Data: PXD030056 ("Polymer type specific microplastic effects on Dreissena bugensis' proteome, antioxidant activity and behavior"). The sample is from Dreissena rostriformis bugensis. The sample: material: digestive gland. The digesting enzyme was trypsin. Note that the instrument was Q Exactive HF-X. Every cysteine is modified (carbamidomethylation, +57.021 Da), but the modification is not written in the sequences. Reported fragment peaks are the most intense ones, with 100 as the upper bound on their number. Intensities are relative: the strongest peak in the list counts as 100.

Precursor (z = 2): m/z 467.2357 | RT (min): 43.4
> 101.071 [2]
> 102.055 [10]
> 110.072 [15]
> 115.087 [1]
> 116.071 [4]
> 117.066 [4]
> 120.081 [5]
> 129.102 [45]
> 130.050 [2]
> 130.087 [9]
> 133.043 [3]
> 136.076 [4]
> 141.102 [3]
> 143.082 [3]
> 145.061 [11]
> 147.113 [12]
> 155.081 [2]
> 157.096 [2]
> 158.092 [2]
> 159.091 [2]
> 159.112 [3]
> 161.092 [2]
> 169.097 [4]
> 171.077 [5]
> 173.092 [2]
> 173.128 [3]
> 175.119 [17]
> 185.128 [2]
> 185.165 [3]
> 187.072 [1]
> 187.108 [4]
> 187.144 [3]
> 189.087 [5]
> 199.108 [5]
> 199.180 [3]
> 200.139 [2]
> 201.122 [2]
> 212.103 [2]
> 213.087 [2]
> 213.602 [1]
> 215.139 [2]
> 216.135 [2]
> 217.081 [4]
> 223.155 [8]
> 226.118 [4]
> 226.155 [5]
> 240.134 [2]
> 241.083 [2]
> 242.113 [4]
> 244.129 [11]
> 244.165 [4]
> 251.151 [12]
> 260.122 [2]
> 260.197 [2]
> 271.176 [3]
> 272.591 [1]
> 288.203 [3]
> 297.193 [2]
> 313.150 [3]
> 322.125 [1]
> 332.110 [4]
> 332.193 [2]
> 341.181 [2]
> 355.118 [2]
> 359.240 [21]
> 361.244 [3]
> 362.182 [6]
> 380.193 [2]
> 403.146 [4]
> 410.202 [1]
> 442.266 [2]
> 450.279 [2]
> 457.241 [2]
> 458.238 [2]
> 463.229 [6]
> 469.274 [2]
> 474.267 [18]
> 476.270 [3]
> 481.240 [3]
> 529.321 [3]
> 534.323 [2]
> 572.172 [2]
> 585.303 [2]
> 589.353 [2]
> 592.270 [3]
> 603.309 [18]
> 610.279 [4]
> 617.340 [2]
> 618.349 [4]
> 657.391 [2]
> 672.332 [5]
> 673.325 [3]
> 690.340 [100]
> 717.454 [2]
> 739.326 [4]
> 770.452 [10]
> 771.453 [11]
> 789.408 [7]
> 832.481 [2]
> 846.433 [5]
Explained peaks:
Imm-E: 102.055
a2: 117.066
int(GV-CO): 129.102
b2: 145.061
int(GV): 157.096
y1-NH3: 158.092
int(VS-CO): 159.112
int(VS-H2O): 169.097
y1: 175.119
int(AL): 185.128
int(DA): 187.072
int(VS): 187.108
int(SE-CO): 189.087
a3: 216.135
int(SE): 217.081
b3-H2O: 226.118
b3: 244.129
y2-NH3: 271.176
y2: 288.203
b4-H2O: 313.150
int(SED): 332.110
y3: 359.240
int(SEDA): 403.146
y4-NH3: 457.241
y4: 474.267
y5-H2O: 585.303
y5: 603.309
y6-H2O: 672.332
y6: 690.340
y7: 789.408
y8: 846.433
Call: SGVSEDALR (secure, 99%)
PTMs: none
Formula: C37H64N12O16
Calculated mass: 932.4563 Da
Matched intensity: 57%
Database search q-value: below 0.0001
Precursor neutral mass: 932.457 Da
Residues the ladder does not order: none